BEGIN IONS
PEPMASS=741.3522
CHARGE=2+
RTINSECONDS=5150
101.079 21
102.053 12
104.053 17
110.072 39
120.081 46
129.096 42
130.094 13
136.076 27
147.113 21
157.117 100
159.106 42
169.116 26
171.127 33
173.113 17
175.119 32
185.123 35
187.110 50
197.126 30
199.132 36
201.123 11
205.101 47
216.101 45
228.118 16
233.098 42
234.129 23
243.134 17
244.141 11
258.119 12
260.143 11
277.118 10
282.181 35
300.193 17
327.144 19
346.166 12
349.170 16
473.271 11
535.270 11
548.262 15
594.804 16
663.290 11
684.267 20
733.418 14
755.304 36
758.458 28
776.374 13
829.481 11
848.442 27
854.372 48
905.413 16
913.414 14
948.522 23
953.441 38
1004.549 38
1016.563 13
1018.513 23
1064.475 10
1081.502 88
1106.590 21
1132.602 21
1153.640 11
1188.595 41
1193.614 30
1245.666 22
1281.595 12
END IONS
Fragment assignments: y1 +K 147.113, y3 +DS 349.170, y5 +SV 535.270, y6 +C[Methylthio] 684.267, y7 +A 755.304, y8 +V 854.372, y9 +V 953.441, y10-H2O 1064.475
Interpretation: AINTEVVAC[Methylthio]SVDSK (highly likely)
Chemical formula: C60H104N16O23S2
Theoretical neutral mass: 1480.6902 Da
Intensity explained: 12%
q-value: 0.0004
Protein: thioredoxin-dependent peroxiredoxin (PRDX4, A0A8V0XCV1)
Species: Gallus gallus

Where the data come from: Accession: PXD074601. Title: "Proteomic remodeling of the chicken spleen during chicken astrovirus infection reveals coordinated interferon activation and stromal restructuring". The material is from Gallus gallus. Recorded for this sample: strain: specific-pathogen-free White Leghorn; material: spleen; time: 4 days post-infection. The proteins had been digested by trypsin. Instrument for these spectra: Q Exactive.